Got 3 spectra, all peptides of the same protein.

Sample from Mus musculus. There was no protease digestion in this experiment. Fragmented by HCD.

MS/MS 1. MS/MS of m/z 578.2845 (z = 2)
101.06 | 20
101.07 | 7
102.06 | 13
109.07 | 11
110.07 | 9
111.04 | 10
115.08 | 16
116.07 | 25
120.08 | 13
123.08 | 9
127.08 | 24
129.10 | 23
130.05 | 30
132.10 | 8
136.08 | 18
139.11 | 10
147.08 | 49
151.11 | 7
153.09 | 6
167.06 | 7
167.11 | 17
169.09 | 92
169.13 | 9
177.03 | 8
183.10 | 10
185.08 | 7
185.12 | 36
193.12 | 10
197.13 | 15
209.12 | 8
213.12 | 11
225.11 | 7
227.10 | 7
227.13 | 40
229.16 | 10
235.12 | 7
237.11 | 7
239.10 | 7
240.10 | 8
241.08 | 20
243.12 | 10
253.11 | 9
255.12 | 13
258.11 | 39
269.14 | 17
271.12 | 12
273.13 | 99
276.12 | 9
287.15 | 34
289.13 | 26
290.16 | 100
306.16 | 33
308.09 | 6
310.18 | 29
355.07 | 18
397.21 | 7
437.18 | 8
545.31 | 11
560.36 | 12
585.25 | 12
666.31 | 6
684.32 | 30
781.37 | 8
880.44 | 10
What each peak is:
  147.08 y1+ +Q
  276.12 y2+ +E
  197.13 b2+ +VP
  397.21 b4+ +AE
  684.32 b7+ +ATD
  781.37 b8+ +P
  880.44 b9+ +V
  130.05 y1-NH3+
  258.11 y2-H2O+
  666.31 b7-H2O+
  169.13 a2+
  101.07 Imm-Q
  102.06 Imm-E
Shortlist:
  VPAEATDPVEQ (99%)

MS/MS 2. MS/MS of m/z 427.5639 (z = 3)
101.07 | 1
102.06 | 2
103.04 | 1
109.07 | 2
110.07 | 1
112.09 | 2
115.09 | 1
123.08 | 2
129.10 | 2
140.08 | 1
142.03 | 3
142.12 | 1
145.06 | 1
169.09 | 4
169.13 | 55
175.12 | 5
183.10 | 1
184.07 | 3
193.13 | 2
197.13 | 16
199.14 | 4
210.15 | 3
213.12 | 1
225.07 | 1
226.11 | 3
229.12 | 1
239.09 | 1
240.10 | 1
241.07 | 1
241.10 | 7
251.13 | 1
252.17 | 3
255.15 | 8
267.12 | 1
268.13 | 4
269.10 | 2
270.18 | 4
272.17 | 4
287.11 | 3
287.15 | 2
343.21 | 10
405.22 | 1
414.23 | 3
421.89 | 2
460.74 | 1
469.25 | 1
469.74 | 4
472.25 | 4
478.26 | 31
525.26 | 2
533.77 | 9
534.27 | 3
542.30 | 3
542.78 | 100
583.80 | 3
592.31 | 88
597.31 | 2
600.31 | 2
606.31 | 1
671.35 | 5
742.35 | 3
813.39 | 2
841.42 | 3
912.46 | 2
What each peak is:
  175.12 y1+ +R
  272.17 y2+ +P
  343.21 y3+ +A
  472.25 y4+ +E
  600.31 y5+ +Q
  671.35 y6+ +A
  414.23 y7++ +R
  478.26 y8++ +Q
  542.78 y9++ +E
  592.31 y10++ +V
  197.13 b2+ +PV
  405.22 b7++
  469.74 b8++ +E
  255.15 y2-NH3+
  469.25 y8-H2O++
  533.77 y9-H2O++
  534.27 y9-NH3++
  583.80 y10-NH3++
  460.74 b8-H2O++
  169.13 a2+
  421.89 parent-NH3+++
  229.12 int. VE
  101.07 Imm-Q
  102.06 Imm-E
  112.09 Imm-R-NH3
Shortlist:
  PVEQRAQEAPR (99%)

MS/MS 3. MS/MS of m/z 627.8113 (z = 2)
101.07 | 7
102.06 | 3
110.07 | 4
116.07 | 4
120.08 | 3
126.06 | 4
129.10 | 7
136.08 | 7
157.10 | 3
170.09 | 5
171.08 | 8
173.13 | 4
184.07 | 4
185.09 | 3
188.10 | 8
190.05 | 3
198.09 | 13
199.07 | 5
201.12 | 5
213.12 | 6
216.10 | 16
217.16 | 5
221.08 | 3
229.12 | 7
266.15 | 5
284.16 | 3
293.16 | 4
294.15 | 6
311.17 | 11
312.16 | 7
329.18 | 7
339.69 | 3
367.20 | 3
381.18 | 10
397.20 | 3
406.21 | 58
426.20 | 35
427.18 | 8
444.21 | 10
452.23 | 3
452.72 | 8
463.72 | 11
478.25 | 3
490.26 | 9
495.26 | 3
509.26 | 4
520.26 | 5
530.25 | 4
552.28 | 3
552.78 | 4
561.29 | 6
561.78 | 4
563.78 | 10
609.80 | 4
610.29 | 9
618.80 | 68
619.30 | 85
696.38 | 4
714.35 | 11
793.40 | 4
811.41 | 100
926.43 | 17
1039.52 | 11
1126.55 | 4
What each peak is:
  221.08 y2+ +SD
  490.26 y4+ +RI
  714.35 y6+ +SH
  811.41 y7+ +P
  406.21 y7++
  926.43 y8+ +D
  463.72 y8++
  1039.52 y9+ +L
  520.26 y9++
  1126.55 y10+ +S
  563.78 y10++
  216.10 b2+ +QS
  329.18 b3+ +L
  444.21 b4+ +D
  561.29 b10++
  793.40 y7-H2O+
  397.20 y7-H2O++
  198.09 b2-H2O+
  199.07 b2-NH3+
  311.17 b3-H2O+
  312.16 b3-NH3+
  426.20 b4-H2O+
  427.18 b4-NH3+
  610.29 b6-H2O+
  452.23 b8-H2O++
  452.72 b8-NH3++
  509.26 b9-NH3++
  552.28 b10-H2O++
  552.78 b10-NH3++
  101.07 a1+
  188.10 a2+
  618.80 parent-H2O++
  619.30 parent-NH3++
  157.10 int. PS-CO
  173.13 int. SL-CO
  185.09 int. PS
  201.12 int. SL
  229.12 int. LD
  478.25 int. PSHR
  110.07 Imm-H
Shortlist:
  QSLDPSHRISD (99%)

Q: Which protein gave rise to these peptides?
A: Cholecystokinin (Cck, P09240).

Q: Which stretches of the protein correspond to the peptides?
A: VPAEATDPVEQ (24-34), PVEQRAQEAPR (31-41), QSLDPSHRISD (84-94).

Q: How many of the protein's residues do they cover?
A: Coverage by residue: 29 of 115 (25%).